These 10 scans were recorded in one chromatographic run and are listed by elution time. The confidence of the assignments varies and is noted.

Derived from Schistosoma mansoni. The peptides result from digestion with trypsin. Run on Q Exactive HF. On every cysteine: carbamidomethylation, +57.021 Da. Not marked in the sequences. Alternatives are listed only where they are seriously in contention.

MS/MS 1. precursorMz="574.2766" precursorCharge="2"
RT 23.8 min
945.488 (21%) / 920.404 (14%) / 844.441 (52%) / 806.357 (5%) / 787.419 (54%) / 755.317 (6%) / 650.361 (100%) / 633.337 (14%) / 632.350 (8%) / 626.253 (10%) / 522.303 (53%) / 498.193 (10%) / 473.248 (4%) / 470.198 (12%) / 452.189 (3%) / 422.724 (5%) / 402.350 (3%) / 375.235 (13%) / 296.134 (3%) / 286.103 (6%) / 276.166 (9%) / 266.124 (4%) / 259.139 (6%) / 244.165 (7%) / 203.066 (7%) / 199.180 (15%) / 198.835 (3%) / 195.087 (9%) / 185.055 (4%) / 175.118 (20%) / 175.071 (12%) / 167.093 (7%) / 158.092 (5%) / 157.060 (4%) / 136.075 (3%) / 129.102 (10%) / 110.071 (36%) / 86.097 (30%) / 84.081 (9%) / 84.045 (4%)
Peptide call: DSTGHQFVTR
Posterior probability: 99%
Could also be: none found
Error: -2.7 ppm
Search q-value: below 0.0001
Identified fragments:
945.488 (21%) y8 / 920.404 (14%) none / 844.441 (52%) y7 / 806.357 (5%) none / 787.419 (54%) y6 / 755.317 (6%) none / 650.361 (100%) y5 / 633.337 (14%) y5-NH3 / 632.350 (8%) y5-H2O / 626.253 (10%) b6 / 522.303 (53%) y4 / 498.193 (10%) b5 / 473.248 (4%) y8²⁺ / 470.198 (12%) a5 / 452.189 (3%) none / 422.724 (5%) y7²⁺ / 402.350 (3%) none / 375.235 (13%) y3 / 296.134 (3%) int TGH / 286.103 (6%) b3-H2O / 276.166 (9%) y2 / 266.124 (4%) int HQ / 259.139 (6%) y2-NH3 / 244.165 (7%) none / 203.066 (7%) b2 / 199.180 (15%) none / 198.835 (3%) none / 195.087 (9%) int GH / 185.055 (4%) b2-H2O / 175.118 (20%) y1 / 175.071 (12%) a2 / 167.093 (7%) int GH-CO / 158.092 (5%) y1-NH3 / 157.060 (4%) none / 136.075 (3%) none / 129.102 (10%) none / 110.071 (36%) immonium H / 86.097 (30%) none / 84.081 (9%) none / 84.045 (4%) immonium Q-NH3

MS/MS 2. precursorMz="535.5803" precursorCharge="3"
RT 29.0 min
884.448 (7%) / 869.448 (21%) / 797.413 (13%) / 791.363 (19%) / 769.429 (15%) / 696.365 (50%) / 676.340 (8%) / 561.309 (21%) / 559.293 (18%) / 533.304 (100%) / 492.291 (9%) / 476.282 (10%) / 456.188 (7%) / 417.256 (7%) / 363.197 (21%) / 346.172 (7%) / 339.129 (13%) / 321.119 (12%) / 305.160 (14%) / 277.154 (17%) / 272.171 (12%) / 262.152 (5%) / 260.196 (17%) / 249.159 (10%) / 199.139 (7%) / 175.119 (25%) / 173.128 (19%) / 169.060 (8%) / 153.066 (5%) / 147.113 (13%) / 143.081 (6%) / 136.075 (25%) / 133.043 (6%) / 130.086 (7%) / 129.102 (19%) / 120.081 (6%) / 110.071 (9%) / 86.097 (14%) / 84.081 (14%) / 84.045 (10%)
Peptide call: SGGGMM(ox)GGNAPLAQGQR
Posterior probability: 30%
Could also be: SGGGM(ox)MGGNAPLAQGQR, 30%
Identified fragments, taking the likeliest candidate:
884.448 (7%) none / 869.448 (21%) none / 797.413 (13%) none / 791.363 (19%) none / 769.429 (15%) y7 / 696.365 (50%) none / 676.340 (8%) none / 561.309 (21%) none / 559.293 (18%) y5 / 533.304 (100%) none / 492.291 (9%) none / 476.282 (10%) none / 456.188 (7%) none / 417.256 (7%) none / 363.197 (21%) none / 346.172 (7%) none / 339.129 (13%) none / 321.119 (12%) none / 305.160 (14%) none / 277.154 (17%) none / 272.171 (12%) none / 262.152 (5%) none / 260.196 (17%) none / 249.159 (10%) none / 199.139 (7%) none / 175.119 (25%) y1 / 173.128 (19%) none / 169.060 (8%) none / 153.066 (5%) none / 147.113 (13%) none / 143.081 (6%) none / 136.075 (25%) none / 133.043 (6%) none / 130.086 (7%) none / 129.102 (19%) none / 120.081 (6%) none / 110.071 (9%) none / 86.097 (14%) immonium L/I / 84.081 (14%) none / 84.045 (10%) immonium Q-NH3
Probable second peptide in the scan: EGSTYGITSR (2+), giving 262.152 = y2; 363.197 = y3; 476.282 = y4; 533.304 = y5; 696.365 = y6; 797.413 = y7; 884.448 = y8

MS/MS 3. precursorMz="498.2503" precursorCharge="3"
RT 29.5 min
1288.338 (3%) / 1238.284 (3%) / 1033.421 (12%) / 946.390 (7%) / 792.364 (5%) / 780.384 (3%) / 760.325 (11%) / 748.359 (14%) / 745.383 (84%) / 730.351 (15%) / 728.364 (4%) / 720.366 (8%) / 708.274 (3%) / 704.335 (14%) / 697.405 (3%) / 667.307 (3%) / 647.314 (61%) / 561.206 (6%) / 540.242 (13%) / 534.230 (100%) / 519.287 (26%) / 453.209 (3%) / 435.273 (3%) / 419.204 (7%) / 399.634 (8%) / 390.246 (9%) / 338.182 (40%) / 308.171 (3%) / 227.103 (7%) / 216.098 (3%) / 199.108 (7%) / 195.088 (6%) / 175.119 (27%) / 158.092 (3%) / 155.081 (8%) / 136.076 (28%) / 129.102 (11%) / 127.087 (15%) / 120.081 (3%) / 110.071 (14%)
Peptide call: RFDDLTPEESKR
Posterior probability: 99%
Could also be: none found
Error: -1.8 ppm
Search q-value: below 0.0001
Identified fragments:
1288.338 (3%) none / 1238.284 (3%) none / 1033.421 (12%) none / 946.390 (7%) none / 792.364 (5%) none / 780.384 (3%) none / 760.325 (11%) none / 748.359 (14%) b6 / 745.383 (84%) y6 / 730.351 (15%) b6-H2O / 728.364 (4%) none / 720.366 (8%) a6 / 708.274 (3%) none / 704.335 (14%) none / 697.405 (3%) none / 667.307 (3%) none / 647.314 (61%) b5 / 561.206 (6%) none / 540.242 (13%) none / 534.230 (100%) b4 / 519.287 (26%) y4 / 453.209 (3%) none / 435.273 (3%) none / 419.204 (7%) b3 / 399.634 (8%) none / 390.246 (9%) y3 / 338.182 (40%) none / 308.171 (3%) none / 227.103 (7%) int PE / 216.098 (3%) none / 199.108 (7%) int TP / 195.088 (6%) none / 175.119 (27%) y1 / 158.092 (3%) y1-NH3 / 155.081 (8%) none / 136.076 (28%) none / 129.102 (11%) none / 127.087 (15%) none / 120.081 (3%) immonium F / 110.071 (14%) none
Probable second peptide in the scan: GPIGHSGEGYSDYR (3+), giving 155.081 = b2; 338.182 = y2; 453.209 = y3; 540.242 = y4; 760.325 = y6; 792.364 = b9; 946.390 = y8; 1033.421 = y9

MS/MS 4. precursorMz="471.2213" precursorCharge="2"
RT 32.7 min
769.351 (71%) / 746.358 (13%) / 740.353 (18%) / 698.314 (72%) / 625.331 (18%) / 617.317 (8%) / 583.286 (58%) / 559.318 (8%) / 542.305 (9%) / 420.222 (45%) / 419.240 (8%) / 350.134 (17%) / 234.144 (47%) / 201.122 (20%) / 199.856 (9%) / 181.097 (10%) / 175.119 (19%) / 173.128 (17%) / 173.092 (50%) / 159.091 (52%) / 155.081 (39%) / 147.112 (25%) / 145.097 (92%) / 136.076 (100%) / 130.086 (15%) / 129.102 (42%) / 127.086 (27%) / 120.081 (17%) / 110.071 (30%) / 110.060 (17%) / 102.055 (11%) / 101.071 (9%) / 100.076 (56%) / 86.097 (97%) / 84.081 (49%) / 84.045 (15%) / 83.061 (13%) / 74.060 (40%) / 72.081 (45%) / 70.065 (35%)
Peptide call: ATADYWSK
Posterior probability: 99%
Could also be: none found
Error: -1.1 ppm
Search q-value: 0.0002
Identified fragments:
769.351 (71%) y6 / 746.358 (13%) none / 740.353 (18%) none / 698.314 (72%) y5 / 625.331 (18%) none / 617.317 (8%) none / 583.286 (58%) y4 / 559.318 (8%) none / 542.305 (9%) none / 420.222 (45%) y3 / 419.240 (8%) none / 350.134 (17%) int ADY / 234.144 (47%) y2 / 201.122 (20%) none / 199.856 (9%) none / 181.097 (10%) none / 175.119 (19%) none / 173.128 (17%) none / 173.092 (50%) b2 / 159.091 (52%) immonium W / 155.081 (39%) b2-H2O / 147.112 (25%) y1 / 145.097 (92%) a2 / 136.076 (100%) immonium Y / 130.086 (15%) y1-NH3 / 129.102 (42%) y1-H2O / 127.086 (27%) none / 120.081 (17%) none / 110.071 (30%) none / 110.060 (17%) none / 102.055 (11%) none / 101.071 (9%) none / 100.076 (56%) none / 86.097 (97%) none / 84.081 (49%) immonium K-NH3 / 84.045 (15%) none / 83.061 (13%) none / 74.060 (40%) immonium T / 72.081 (45%) none / 70.065 (35%) none

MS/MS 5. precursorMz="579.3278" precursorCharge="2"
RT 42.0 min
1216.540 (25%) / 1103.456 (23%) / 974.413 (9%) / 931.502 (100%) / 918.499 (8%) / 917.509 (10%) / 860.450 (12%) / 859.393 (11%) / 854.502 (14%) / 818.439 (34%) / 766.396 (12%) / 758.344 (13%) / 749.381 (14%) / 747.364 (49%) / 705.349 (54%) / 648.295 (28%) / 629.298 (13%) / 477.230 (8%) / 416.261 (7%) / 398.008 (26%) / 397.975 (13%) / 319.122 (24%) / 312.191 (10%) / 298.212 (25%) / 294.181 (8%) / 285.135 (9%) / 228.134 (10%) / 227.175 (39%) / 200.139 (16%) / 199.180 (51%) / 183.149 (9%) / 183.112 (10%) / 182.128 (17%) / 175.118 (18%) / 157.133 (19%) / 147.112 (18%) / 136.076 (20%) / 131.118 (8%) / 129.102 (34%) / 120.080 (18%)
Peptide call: LIAIVGNTGDGK
Posterior probability: 99%
Could also be: none found
Error: -3.6 ppm
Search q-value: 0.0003
Identified fragments:
1216.540 (25%) none / 1103.456 (23%) none / 974.413 (9%) none / 931.502 (100%) none / 918.499 (8%) none / 917.509 (10%) none / 860.450 (12%) y9 / 859.393 (11%) none / 854.502 (14%) none / 818.439 (34%) none / 766.396 (12%) none / 758.344 (13%) none / 749.381 (14%) none / 747.364 (49%) y8 / 705.349 (54%) none / 648.295 (28%) y7 / 629.298 (13%) none / 477.230 (8%) y5 / 416.261 (7%) none / 398.008 (26%) none / 397.975 (13%) none / 319.122 (24%) none / 312.191 (10%) none / 298.212 (25%) b3 / 294.181 (8%) none / 285.135 (9%) none / 228.134 (10%) none / 227.175 (39%) b2 / 200.139 (16%) none / 199.180 (51%) a2 / 183.149 (9%) none / 183.112 (10%) none / 182.128 (17%) none / 175.118 (18%) none / 157.133 (19%) none / 147.112 (18%) y1 / 136.076 (20%) none / 131.118 (8%) none / 129.102 (34%) y1-H2O / 120.080 (18%) none
Probable second peptide in the scan: IPPTLLEDTEESHTR (3+), giving 175.118 = y1; 629.298 = y5; 758.344 = y6; 859.393 = y7; 974.413 = y8; 1103.456 = y9; 1216.540 = y10

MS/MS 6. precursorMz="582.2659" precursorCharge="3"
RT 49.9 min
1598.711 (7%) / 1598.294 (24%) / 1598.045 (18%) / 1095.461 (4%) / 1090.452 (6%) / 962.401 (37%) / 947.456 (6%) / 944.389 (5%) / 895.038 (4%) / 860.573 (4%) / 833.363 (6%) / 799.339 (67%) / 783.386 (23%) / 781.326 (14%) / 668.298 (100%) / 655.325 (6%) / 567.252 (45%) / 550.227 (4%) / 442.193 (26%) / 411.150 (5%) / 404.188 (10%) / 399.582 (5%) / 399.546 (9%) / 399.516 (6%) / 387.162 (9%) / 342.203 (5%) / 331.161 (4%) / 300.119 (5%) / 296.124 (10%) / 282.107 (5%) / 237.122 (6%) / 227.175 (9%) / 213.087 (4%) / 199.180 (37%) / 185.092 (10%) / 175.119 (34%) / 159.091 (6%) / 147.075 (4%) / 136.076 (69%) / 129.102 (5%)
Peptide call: IIDPSEQYMTYNDR
Posterior probability: 99%
Could also be: none found
Error: -0.9 ppm
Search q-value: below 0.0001
Identified fragments:
1598.711 (7%) none / 1598.294 (24%) none / 1598.045 (18%) none / 1095.461 (4%) none / 1090.452 (6%) y8 / 962.401 (37%) y7 / 947.456 (6%) none / 944.389 (5%) y7-H2O / 895.038 (4%) none / 860.573 (4%) none / 833.363 (6%) none / 799.339 (67%) y6 / 783.386 (23%) b7 / 781.326 (14%) y6-H2O / 668.298 (100%) y5 / 655.325 (6%) b6 / 567.252 (45%) y4 / 550.227 (4%) y4-NH3 / 442.193 (26%) int PSEQ / 411.150 (5%) none / 404.188 (10%) y3 / 399.582 (5%) none / 399.546 (9%) none / 399.516 (6%) none / 387.162 (9%) y3-NH3 / 342.203 (5%) b3 / 331.161 (4%) none / 300.119 (5%) int DPS / 296.124 (10%) none / 282.107 (5%) int DPS-H2O / 237.122 (6%) none / 227.175 (9%) b2 / 213.087 (4%) int DP / 199.180 (37%) a2 / 185.092 (10%) int PS / 175.119 (34%) y1 / 159.091 (6%) none / 147.075 (4%) none / 136.076 (69%) immonium Y / 129.102 (5%) none

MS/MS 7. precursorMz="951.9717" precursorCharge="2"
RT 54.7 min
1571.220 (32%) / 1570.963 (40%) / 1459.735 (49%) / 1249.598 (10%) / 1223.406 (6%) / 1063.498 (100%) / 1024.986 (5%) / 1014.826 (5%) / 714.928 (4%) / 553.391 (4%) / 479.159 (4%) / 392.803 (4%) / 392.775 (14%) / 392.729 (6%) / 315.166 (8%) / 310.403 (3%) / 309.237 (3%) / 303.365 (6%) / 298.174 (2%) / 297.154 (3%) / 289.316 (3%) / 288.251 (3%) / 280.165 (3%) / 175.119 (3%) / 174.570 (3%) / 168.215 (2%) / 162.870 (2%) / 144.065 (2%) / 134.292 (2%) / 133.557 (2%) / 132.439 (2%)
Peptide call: NSIEPISVPGYSVQCPR
Posterior probability: 90%
Could also be: none found
Error: -0.9 ppm
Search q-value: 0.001
Identified fragments:
1571.220 (32%) none / 1570.963 (40%) none / 1459.735 (49%) y13 / 1249.598 (10%) y11 / 1223.406 (6%) none / 1063.498 (100%) y9 / 1024.986 (5%) none / 1014.826 (5%) none / 714.928 (4%) none / 553.391 (4%) none / 479.159 (4%) none / 392.803 (4%) none / 392.775 (14%) none / 392.729 (6%) none / 315.166 (8%) b3 / 310.403 (3%) none / 309.237 (3%) none / 303.365 (6%) none / 298.174 (2%) int PIS / 297.154 (3%) b3-H2O / 289.316 (3%) none / 288.251 (3%) none / 280.165 (3%) int PIS-H2O / 175.119 (3%) y1 / 174.570 (3%) none / 168.215 (2%) none / 162.870 (2%) none / 144.065 (2%) none / 134.292 (2%) none / 133.557 (2%) none / 132.439 (2%) none

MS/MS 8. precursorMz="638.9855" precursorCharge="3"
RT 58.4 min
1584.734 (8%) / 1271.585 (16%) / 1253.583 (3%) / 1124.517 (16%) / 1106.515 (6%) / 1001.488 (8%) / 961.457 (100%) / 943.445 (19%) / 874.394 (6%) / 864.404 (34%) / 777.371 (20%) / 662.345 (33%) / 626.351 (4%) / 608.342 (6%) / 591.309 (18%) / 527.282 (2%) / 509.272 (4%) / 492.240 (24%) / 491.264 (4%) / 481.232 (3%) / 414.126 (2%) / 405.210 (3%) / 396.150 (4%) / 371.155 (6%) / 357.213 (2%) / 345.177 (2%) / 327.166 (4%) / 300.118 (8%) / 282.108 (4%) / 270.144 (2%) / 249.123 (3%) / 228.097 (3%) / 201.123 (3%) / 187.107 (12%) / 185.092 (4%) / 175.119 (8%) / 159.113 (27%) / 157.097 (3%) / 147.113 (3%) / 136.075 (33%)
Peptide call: SVIGSTVFYPSDAVSTER
Posterior probability: 99%
Could also be: none found
Error: -1.3 ppm
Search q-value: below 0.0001
Identified fragments:
1584.734 (8%) none / 1271.585 (16%) y11 / 1253.583 (3%) none / 1124.517 (16%) y10 / 1106.515 (6%) y10-H2O / 1001.488 (8%) none / 961.457 (100%) y9 / 943.445 (19%) y9-H2O / 874.394 (6%) none / 864.404 (34%) y8 / 777.371 (20%) y7 / 662.345 (33%) y6 / 626.351 (4%) b7-H2O / 608.342 (6%) none / 591.309 (18%) y5 / 527.282 (2%) b6-H2O / 509.272 (4%) none / 492.240 (24%) y4 / 491.264 (4%) none / 481.232 (3%) y9²⁺ / 414.126 (2%) none / 405.210 (3%) y3 / 396.150 (4%) none / 371.155 (6%) int PSDA / 357.213 (2%) b4 / 345.177 (2%) int GSTV / 327.166 (4%) none / 300.118 (8%) int PSD / 282.108 (4%) int PSD-H2O / 270.144 (2%) none / 249.123 (3%) none / 228.097 (3%) none / 201.123 (3%) int TV / 187.107 (12%) b2 / 185.092 (4%) int PS / 175.119 (8%) y1 / 159.113 (27%) a2 / 157.097 (3%) int PS-CO / 147.113 (3%) none / 136.075 (33%) immonium Y

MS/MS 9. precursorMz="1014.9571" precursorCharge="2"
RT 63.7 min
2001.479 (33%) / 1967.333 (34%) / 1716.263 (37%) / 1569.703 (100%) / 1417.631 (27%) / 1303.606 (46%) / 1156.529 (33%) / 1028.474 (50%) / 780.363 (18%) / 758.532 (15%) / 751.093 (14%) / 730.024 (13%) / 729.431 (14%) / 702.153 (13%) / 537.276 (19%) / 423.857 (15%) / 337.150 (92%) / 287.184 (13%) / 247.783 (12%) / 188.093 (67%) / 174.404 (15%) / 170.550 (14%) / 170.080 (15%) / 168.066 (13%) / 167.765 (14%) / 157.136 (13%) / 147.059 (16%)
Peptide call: (pyro)-QPQSSTNFQTFQDSGFAR
Posterior probability: 90%
Could also be: none found
Error: +1.1 ppm
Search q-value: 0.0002
Identified fragments:
2001.479 (33%) none / 1967.333 (34%) none / 1716.263 (37%) none / 1569.703 (100%) none / 1417.631 (27%) y12 / 1303.606 (46%) y11 / 1156.529 (33%) y10 / 1028.474 (50%) y9 / 780.363 (18%) y7 / 758.532 (15%) none / 751.093 (14%) none / 730.024 (13%) none / 729.431 (14%) none / 702.153 (13%) none / 537.276 (19%) y5 / 423.857 (15%) none / 337.150 (92%) b3 / 287.184 (13%) none / 247.783 (12%) none / 188.093 (67%) none / 174.404 (15%) none / 170.550 (14%) none / 170.080 (15%) none / 168.066 (13%) none / 167.765 (14%) none / 157.136 (13%) none / 147.059 (16%) none

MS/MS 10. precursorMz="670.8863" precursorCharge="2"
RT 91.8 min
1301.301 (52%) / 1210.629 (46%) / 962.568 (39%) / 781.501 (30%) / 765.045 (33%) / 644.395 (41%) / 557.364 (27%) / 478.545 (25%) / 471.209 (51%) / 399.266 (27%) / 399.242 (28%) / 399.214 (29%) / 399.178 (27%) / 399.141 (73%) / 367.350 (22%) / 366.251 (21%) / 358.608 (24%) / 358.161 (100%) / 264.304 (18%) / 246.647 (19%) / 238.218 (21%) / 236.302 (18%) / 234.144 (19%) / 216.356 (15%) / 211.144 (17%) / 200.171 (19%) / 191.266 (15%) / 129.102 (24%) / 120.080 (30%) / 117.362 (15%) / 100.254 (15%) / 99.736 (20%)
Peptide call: (ac)-ALEDLISPIISK
Posterior probability: 90%
Could also be: none found
Error: -1.4 ppm
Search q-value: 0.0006
Identified fragments:
1301.301 (52%) none / 1210.629 (46%) none / 962.568 (39%) none / 781.501 (30%) none / 765.045 (33%) none / 644.395 (41%) y6 / 557.364 (27%) y5 / 478.545 (25%) none / 471.209 (51%) b4 / 399.266 (27%) none / 399.242 (28%) none / 399.214 (29%) none / 399.178 (27%) none / 399.141 (73%) none / 367.350 (22%) none / 366.251 (21%) none / 358.608 (24%) none / 358.161 (100%) none / 264.304 (18%) none / 246.647 (19%) none / 238.218 (21%) none / 236.302 (18%) none / 234.144 (19%) y2 / 216.356 (15%) none / 211.144 (17%) none / 200.171 (19%) none / 191.266 (15%) none / 129.102 (24%) y1-H2O / 120.080 (30%) none / 117.362 (15%) none / 100.254 (15%) none / 99.736 (20%) none